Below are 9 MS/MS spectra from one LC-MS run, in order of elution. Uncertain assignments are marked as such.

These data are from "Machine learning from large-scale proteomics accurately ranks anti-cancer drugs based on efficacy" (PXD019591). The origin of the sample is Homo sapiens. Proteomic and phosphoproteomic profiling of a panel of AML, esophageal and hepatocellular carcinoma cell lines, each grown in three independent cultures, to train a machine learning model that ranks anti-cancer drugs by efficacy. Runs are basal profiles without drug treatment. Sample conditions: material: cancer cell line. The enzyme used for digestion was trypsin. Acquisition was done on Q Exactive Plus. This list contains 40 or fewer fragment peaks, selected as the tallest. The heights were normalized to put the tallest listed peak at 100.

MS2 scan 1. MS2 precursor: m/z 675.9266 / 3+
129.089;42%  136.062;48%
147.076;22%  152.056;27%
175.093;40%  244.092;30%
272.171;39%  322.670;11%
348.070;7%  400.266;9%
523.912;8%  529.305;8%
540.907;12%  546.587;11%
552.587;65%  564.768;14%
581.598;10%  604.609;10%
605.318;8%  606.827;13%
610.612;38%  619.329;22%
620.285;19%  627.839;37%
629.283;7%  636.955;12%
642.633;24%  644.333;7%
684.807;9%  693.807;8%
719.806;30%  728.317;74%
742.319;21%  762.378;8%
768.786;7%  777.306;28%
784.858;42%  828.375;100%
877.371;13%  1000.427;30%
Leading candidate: SSSIS(+79.97)EEKGDS(+79.97)DDEKPR
Chance of being right: 0.90
Cleavages seen: 4 of 16; Species: Homo sapiens
Peak assignments: a2 = 147.076, b3-18 = 244.092, y2 = 272.171, y5^2 = 322.670, y3 = 400.266, y4 = 529.305, y10-98^2 = 564.768, y11-98^2 = 629.283, y5 = 644.333, y12-98^2 = 693.807, y13-98^2 = 777.306, y7-98 = 828.375, y15-98^2 = 877.371, y9-98 = 1000.427

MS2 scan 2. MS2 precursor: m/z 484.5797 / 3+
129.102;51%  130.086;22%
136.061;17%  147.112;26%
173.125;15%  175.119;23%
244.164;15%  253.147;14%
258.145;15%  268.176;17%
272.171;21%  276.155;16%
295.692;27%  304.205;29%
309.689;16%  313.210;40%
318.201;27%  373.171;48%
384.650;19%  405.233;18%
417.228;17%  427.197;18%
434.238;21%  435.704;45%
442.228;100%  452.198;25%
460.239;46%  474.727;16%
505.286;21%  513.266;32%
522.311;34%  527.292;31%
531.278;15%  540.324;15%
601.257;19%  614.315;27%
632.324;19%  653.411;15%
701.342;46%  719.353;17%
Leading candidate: KRPASLS(+79.97)TAPSEK
Chance of being right: 0.50
Competing matches: KRPASLST(+79.97)APSEK (0.30); KRPAS(+79.97)LSTAPSEK (0.10); KRPASLSTAPS(+79.97)EK (0.10)
Species: Homo sapiens
Peak assignments, taking the likeliest candidate: y1-18 = 129.102, y1-17 = 130.086, y1 = 147.112, y2-18 = 258.145, b2-17 = 268.176, y2 = 276.155, b6-18^2 = 318.201, y4-18 = 442.228, y4 = 460.239, y5-18 = 513.266, b5-18 = 522.311, y5 = 531.278, b5 = 540.324, y6-18 = 614.315, y6 = 632.324, b6 = 653.411, y7-98 = 701.342

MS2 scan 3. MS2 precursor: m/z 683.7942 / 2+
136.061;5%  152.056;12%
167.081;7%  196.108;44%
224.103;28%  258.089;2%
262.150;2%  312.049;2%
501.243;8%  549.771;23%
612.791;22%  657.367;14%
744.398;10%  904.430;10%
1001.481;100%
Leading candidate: TS(+79.97)PPC(+57.02)SPANLSR
Chance of being right: 0.85
Competing matches: T(+79.97)SPPC(+57.02)SPANLSR (0.15)
Cleavages seen: 6 of 11; Species: Homo sapiens
Peak assignments, taking the likeliest candidate: internal PC(+57.02) = 258.089, y2 = 262.150, y9^2 = 501.243, y10^2 = 549.771, y6 = 657.367, y7 = 744.398, y8 = 904.430, y9 = 1001.481

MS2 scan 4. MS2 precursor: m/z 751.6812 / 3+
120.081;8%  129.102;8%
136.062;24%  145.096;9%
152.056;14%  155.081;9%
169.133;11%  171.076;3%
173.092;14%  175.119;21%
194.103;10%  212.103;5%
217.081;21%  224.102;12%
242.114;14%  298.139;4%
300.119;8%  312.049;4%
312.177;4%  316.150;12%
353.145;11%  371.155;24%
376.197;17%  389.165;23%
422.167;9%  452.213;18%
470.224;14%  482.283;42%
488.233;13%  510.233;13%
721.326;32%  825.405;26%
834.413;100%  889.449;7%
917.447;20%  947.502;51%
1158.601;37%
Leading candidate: ATSEVPGSQAS(+79.97)PNPVPGDGLHR
Chance of being right: 0.75
Competing matches: ATSEVPGS(+79.97)QASPNPVPGDGLHR (0.15)
Species: Homo sapiens
Peak assignments, taking the likeliest candidate: a2 = 145.096, b2-18 = 155.081, b2 = 173.092, y1 = 175.119, internal PN = 212.103, internal SE = 217.081, b3-18 = 242.114, internal SEV-18 = 298.139, y2 = 312.177, internal SEV = 316.150, b4-18 = 371.155, y7^2 = 376.197, b4 = 389.165, b5-18 = 470.224, y4 = 482.283, b5 = 488.233, y17-98^2 = 834.413, y9 = 947.502, y11 = 1158.601

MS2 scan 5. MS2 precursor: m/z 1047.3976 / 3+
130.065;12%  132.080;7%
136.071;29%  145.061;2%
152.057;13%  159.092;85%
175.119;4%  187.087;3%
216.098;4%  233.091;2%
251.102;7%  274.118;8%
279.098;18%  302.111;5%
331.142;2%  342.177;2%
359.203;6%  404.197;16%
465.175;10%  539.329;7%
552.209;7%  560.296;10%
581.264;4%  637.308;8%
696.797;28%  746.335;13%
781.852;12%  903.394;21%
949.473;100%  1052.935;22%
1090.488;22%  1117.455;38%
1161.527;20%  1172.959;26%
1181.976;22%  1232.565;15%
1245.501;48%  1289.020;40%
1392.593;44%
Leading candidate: YDWSGAEES(+79.97)DDENAVC(+57.02)AAQNC(+57.02)QRPC(+57.02)K
Chance of being right: 0.99
Cleavages seen: 12 of 25; Species: Homo sapiens
Peak assignments: internal SG = 145.061, immonium W = 159.092, internal SGA = 216.098, a2 = 251.102, internal WS = 274.118, b2 = 279.098, internal DW = 302.111, internal WSG = 331.142, y3 = 404.197, b3 = 465.175, b4 = 552.209, y4 = 560.296, y9^2 = 581.264, y11^2 = 696.797, y12^2 = 746.335, y13^2 = 781.852, y15^2 = 903.394, y18-98^2 = 1052.935, y8 = 1090.488, y19-98^2 = 1117.455, y9 = 1161.527, y20-98^2 = 1181.976, y10 = 1232.565, y11 = 1392.593

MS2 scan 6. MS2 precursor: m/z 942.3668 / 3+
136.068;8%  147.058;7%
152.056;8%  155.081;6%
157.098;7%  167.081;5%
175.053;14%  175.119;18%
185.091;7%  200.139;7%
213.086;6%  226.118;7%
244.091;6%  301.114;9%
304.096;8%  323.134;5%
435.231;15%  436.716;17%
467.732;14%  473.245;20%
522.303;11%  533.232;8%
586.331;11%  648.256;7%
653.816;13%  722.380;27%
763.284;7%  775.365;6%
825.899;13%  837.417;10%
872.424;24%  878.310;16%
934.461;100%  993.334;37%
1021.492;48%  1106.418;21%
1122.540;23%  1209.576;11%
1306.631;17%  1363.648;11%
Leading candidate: QPNEGS(+79.97)S(+79.97)SQEEEGPSTSPDAESLFR
Chance of being right: 0.30
Competing matches: QPNEGS(+79.97)SS(+79.97)QEEEGPSTSPDAESLFR (0.30); QPNEGSS(+79.97)S(+79.97)QEEEGPSTSPDAESLFR (0.25)
Species: Homo sapiens
Peak assignments, taking the likeliest candidate: internal GP = 155.081, internal PS-28 = 157.098, internal PS-18 = 167.081, y1 = 175.119, internal PS = 185.091, internal PD = 213.086, b2 = 226.118, internal NE = 244.091, internal NEG = 301.114, b3-17 = 323.134, y8^2 = 467.732, y4 = 522.303, y12^2 = 653.816, y6 = 722.380, y7 = 837.417, y8 = 934.461, y9 = 1021.492, y10 = 1122.540, y11 = 1209.576, y12 = 1306.631, y13 = 1363.648

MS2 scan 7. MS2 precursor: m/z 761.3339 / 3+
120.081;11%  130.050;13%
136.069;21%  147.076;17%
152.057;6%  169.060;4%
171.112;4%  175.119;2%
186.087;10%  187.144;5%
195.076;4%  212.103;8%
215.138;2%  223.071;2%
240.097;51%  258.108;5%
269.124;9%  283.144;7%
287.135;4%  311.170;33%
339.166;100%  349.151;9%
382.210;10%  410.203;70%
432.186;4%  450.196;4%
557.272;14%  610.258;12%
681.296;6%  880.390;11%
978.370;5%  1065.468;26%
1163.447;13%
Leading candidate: (-17.03)-QQVAFYGQTLGQAQAHS(+79.97)QEQ
Chance of being right: 0.90
Cleavages seen: 7 of 19; Species: Homo sapiens
Peak assignments: immonium F = 120.081, y1-17 = 130.050, y1 = 147.076, internal VA = 171.112, internal GQ = 186.087, internal TL-28 = 187.144, a2 = 212.103, internal TL = 215.138, b2-17 = 223.071, b2 = 240.097, y2-18 = 258.108, internal GQT-18 = 269.124, internal GQT = 287.135, a3 = 311.170, b3 = 339.166, internal YGQ = 349.151, a4 = 382.210, b4 = 410.203, internal YGQT = 450.196, b5 = 557.272, y5-98 = 610.258, y6-98 = 681.296, y8-98 = 880.390, y8 = 978.370, y10-98 = 1065.468, y10 = 1163.447

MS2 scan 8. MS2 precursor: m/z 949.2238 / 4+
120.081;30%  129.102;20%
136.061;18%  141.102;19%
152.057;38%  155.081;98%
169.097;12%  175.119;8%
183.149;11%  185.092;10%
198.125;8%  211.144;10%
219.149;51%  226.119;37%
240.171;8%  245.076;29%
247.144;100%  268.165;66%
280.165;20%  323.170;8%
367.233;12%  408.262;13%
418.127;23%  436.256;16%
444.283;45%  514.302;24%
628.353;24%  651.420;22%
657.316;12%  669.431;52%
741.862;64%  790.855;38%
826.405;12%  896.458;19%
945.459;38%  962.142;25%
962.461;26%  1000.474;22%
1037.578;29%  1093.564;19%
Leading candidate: VFIPGLPAPSLTMSNTMPRPST(+79.97)PLDGVS(+79.97)TPKPLSK
Chance of being right: 0.10
Competing matches: VFIPGLPAPSLTMSNTMPRPST(+79.97)PLDGVST(+79.97)PKPLSK (0.10); VFIPGLPAPSLTMSNTMPRPS(+79.97)TPLDGVS(+79.97)TPKPLSK (0.05); VFIPGLPAPS(+79.97)LTMSNTMPRPSTPLDGVS(+79.97)TPKPLSK (0.05)
Peak assignments, taking the likeliest candidate: immonium F = 120.081, y1-18 = 129.102, a2 = 219.149, b2 = 247.144, internal IPG = 268.165, internal PGLPA = 436.256, y4 = 444.283, b5 = 514.302, y6-18 = 651.420, y6 = 669.431, y27^3 = 1000.474, y10 = 1093.564

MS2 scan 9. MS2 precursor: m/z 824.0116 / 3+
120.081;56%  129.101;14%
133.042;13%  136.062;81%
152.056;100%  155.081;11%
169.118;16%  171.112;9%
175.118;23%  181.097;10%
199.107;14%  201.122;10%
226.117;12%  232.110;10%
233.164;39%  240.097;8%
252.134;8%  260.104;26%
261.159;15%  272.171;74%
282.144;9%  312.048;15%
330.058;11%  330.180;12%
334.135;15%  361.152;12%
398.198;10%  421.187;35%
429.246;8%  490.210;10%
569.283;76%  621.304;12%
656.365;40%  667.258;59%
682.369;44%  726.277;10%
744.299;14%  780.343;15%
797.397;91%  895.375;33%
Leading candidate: FIC(+57.02)VTPTTC(+57.02)S(+79.97)NTIDLPMS(+79.97)PR
Chance of being right: 0.35
Competing matches: FIC(+57.02)VTPTTC(+57.02)SNT(+79.97)IDLPMS(+79.97)PR (0.30); FIC(+57.02)VTPTT(+79.97)C(+57.02)SNTIDLPMS(+79.97)PR (0.10); FIC(+57.02)VTPT(+79.97)TC(+57.02)SNTIDLPMS(+79.97)PR (0.10)
Species: Homo sapiens
Peak assignments, taking the likeliest candidate: immonium F = 120.081, immonium C(cam) = 133.042, internal TP-28 = 171.112, y1 = 175.118, internal TP-18 = 181.097, internal TP = 199.107, internal VT = 201.122, internal C(+57.02)V-28 = 232.110, a2 = 233.164, internal C(+57.02)V = 260.104, b2 = 261.159, y2 = 272.171, y5^2 = 334.135, internal C(+57.02)VT = 361.152, b3 = 421.187, y5-98 = 569.283, b5 = 621.304, y5 = 667.258, y6-98 = 682.369, y6 = 780.343, y7-98 = 797.397, y7 = 895.375